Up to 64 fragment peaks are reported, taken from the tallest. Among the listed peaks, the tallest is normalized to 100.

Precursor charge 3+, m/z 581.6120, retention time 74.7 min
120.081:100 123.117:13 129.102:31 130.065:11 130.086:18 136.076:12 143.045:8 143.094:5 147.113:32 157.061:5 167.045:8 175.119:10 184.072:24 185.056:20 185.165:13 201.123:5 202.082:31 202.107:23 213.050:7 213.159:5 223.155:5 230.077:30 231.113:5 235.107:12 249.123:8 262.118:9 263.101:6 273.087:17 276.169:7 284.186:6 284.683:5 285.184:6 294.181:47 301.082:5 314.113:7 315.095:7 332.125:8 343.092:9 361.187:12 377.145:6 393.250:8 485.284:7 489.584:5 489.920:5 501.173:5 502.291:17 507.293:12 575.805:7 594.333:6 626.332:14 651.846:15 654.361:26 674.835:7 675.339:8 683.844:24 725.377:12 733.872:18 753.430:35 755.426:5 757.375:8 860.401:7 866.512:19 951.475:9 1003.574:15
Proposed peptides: {"NDFDTM(+15.99)HIVFNVFK": "confident"}
Modifications: oxidation on M6
Formula: C80H115N19O23S
Explained intensity: 68%
Bond coverage: 12 of 13
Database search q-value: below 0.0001
From protein: ATP synthase subunit gamma, mitochondrial (Esi_0063_0125, D7G5C6)
Protein positions: 179-192
Protein's organism: Ectocarpus siliculosus
Observed mass: 1741.814 Da
Order not fixed by the main ion series: N1-D2
Fragment matches:
120.081 100 Imm-F
123.117 13 n/a
129.102 31 y1-H2O
130.065 11 n/a
130.086 18 y1-NH3
136.076 12 n/a
143.045 8 n/a
143.094 5 n/a
147.113 32 y1
157.061 5 n/a
167.045 8 n/a
175.119 10 n/a
184.072 24 n/a
185.056 20 n/a
185.165 13 internal IV-CO
201.123 5 n/a
202.082 31 a2
202.107 23 n/a
213.050 7 b2-NH3
213.159 5 internal IV
223.155 5 n/a
230.077 30 b2
231.113 5 n/a
235.107 12 internal DF-CO
249.123 8 n/a
262.118 9 internal FN
263.101 6 internal DF
273.087 17 n/a
276.169 7 y2-H2O
284.186 6 n/a
284.683 5 n/a
285.184 6 n/a
294.181 47 y2
301.082 5 n/a
314.113 7 n/a
315.095 7 n/a
332.125 8 n/a
343.092 9 n/a
361.187 12 internal VFN
377.145 6 b3
393.250 8 y3
485.284 7 n/a
489.584 5 n/a
489.920 5 n/a
501.173 5 internal DTM(+15.99)H
502.291 17 y8^2+
507.293 12 y4
575.805 7 y9^2+
594.333 6 y10-CH4SO^2+
626.332 14 y10^2+
651.846 15 y11-CH4SO^2+
654.361 26 y5
674.835 7 y11-H2O^2+
675.339 8 y11-H2O^2+ isotope
683.844 24 y11^2+
725.377 12 y12-CH4SO^2+
733.872 18 n/a
753.430 35 y6
755.426 5 n/a
757.375 8 y12^2+
860.401 7 n/a
866.512 19 y7
951.475 9 n/a
1003.574 15 y8

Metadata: The sample comes from Ectocarpus siliculosus. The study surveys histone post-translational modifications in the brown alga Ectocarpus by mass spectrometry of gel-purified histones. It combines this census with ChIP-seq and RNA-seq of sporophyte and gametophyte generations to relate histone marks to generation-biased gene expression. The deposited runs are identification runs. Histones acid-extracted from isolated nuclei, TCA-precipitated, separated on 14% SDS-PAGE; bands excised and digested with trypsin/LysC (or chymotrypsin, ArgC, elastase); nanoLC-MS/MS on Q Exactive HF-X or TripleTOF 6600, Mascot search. Experimental condition: strain: Ec32; material: histones from isolated nuclei; extract: acid-extracted histones, SDS-PAGE gel band, protease digest. Digestion of the proteins employed trypsin. Instrument: Q Exactive HF-X; fragmentation: HCD.